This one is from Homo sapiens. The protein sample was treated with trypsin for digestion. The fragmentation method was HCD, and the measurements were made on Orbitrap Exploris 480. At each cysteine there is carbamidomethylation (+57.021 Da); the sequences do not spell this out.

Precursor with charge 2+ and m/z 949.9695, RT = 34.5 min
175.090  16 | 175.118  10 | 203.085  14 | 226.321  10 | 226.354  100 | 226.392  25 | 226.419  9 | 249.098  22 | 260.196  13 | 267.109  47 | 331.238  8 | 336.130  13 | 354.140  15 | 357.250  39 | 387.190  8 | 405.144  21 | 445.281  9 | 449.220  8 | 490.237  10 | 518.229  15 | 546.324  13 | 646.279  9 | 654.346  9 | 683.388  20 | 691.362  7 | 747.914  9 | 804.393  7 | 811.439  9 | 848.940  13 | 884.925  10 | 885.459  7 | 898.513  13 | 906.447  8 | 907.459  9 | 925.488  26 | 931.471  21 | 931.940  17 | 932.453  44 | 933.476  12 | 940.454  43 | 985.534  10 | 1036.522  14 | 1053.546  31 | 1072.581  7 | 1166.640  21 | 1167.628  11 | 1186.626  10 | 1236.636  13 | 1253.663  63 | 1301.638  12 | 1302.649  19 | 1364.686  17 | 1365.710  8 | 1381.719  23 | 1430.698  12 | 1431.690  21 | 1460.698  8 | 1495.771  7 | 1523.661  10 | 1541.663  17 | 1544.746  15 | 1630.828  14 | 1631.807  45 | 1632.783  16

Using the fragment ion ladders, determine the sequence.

The precursor's neutral mass is 1897.924 Da, given m/z 949.9695 and charge 2+.

y series, read from the C-terminus, beginning at water plus a proton (19.018):
y2 260.196: +241.178 = tentatively K + L/I, order unknown
y3 331.238: +71.042 = A
y4 445.281: +114.043 = N
y5 546.324: +101.043 = T
y6 683.388: +137.064 = H
y7 811.439: +128.051 = Q
y8 925.488: +114.049 = N
y9 1053.546: +128.058 = Q
y10 1166.640: +113.094 = L/I
y11 1253.663: +87.023 = S
y12 1381.719: +128.056 = Q
What remains between the final y ion and the whole peptide (MH+)? 517.21 = an unread stretch

b ions in order from the N-terminus, measured from a proton (1.007):
b2 203.085: +202.078 = tentatively A + M, or D + S, or T + T, order unknown
b4 405.144: +202.059 = tentatively A + M, or D + S, order unknown
b5 518.229: +113.085 = L/I
b6 646.279: +128.050 = Q

Reading, N- to C-terminus: <202.078><202.059>LQSLQNQHTNA<241.178> (unresolved stretches are given as masses). Each L may be isoleucine.

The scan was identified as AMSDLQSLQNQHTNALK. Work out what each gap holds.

202.078: AM, 202.078 by calculation
202.059: SD, 202.059 by calculation
241.178: LK, 241.179 by calculation
The whole peptide comes to 1897.932 Da, against 1897.924 measured.

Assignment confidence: confident
Assignments:
1253.663,y11
1053.546,y9
925.488,y8
1381.719,y12
1166.640,y10
405.144,b4
683.388,y6
1364.686,y12-NH3
175.090,a2
518.229,b5
1036.522,y9-NH3
203.085,b2
1236.636,y11-NH3
546.324,y5
848.940,y15++
260.196,y2
490.237,a5
646.279,b6
747.914,y13++
445.281,y4
907.459,y8-H2O
811.439,y7
331.238,y3
691.362,y12++